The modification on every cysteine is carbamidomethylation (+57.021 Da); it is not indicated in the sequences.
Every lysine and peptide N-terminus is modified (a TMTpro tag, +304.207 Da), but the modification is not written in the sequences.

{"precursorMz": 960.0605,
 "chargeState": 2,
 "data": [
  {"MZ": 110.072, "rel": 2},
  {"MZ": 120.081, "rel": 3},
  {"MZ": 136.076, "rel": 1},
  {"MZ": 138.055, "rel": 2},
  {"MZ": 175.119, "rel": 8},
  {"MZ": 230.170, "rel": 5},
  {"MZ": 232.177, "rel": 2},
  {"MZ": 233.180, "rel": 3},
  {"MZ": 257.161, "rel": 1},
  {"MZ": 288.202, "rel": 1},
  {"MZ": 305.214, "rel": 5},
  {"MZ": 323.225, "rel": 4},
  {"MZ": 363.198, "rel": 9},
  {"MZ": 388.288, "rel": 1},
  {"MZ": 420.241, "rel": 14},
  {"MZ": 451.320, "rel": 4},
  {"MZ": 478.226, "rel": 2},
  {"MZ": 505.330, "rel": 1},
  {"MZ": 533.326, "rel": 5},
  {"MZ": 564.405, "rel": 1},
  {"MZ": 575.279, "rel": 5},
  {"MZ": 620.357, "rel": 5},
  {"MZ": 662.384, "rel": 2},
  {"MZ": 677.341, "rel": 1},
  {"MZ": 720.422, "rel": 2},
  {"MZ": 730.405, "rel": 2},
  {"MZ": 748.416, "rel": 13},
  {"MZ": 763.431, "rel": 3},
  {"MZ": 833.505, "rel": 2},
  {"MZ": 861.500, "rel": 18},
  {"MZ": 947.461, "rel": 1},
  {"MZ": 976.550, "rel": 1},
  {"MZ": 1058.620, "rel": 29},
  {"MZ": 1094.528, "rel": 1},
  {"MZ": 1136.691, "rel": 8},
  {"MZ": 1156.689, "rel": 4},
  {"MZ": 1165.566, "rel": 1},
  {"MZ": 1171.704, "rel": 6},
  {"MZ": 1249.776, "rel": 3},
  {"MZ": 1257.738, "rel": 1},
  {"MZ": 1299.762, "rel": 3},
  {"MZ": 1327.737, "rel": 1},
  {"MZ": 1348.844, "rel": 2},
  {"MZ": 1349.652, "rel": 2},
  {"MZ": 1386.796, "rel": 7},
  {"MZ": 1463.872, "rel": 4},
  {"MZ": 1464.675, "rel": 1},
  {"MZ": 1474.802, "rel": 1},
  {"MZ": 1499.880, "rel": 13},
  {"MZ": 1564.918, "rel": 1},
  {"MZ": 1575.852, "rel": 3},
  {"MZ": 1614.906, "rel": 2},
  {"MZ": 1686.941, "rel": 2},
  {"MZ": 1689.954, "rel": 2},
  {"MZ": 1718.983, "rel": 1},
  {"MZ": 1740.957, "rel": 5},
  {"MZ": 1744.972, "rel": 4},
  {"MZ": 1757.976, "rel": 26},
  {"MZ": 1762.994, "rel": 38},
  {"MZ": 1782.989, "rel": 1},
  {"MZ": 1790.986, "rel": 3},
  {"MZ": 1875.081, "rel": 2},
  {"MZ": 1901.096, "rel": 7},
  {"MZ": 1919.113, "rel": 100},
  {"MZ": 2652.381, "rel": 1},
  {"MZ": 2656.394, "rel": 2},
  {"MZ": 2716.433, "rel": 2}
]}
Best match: DLSQLPVVTSSTIVR
P(correct): 99%
Alternatives: none
Modified residues: only the fixed ones
Share of listed intensity explained: 58%
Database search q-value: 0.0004
From protein: Protein transport protein Sec24A isoform X1 (SEC24A, A0A9F2KTU9)
Position in protein: 420-434
Protein's organism: Python bivittatus
Observed mass: 1918.106 Da
Order not shown by the fragments: P6-V8, S10-V14
Interpreted peaks:
1919.113 parent
1058.620 y10
861.500 b5
420.241 b1
748.416 b4
1499.880 y14
175.119 y1
1386.796 y13
1171.704 y11
620.357 b3
305.214 tag ion
533.326 b2
1156.689 b8
1299.762 y12
763.431 y7
833.505 a5
720.422 a4
730.405 b4-H2O
662.384 y6
1327.737 b10-NH3
1257.738 b9
505.330 a2
257.161 y2-NH3

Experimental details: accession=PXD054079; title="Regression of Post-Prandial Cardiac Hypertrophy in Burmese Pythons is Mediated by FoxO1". Organism: Python bivittatus. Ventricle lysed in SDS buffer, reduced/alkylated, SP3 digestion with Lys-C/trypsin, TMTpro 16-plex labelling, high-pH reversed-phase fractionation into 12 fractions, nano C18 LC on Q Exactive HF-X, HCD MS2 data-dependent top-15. Sample conditions: material: heart ventricle tissue; mixed: pooled feeding timepoints (TMT multiplex). Digestion enzyme: trypsin. Spectrometer: Q Exactive HF-X. Fragments with a clear isotope pattern were recalculated as singly charged ions.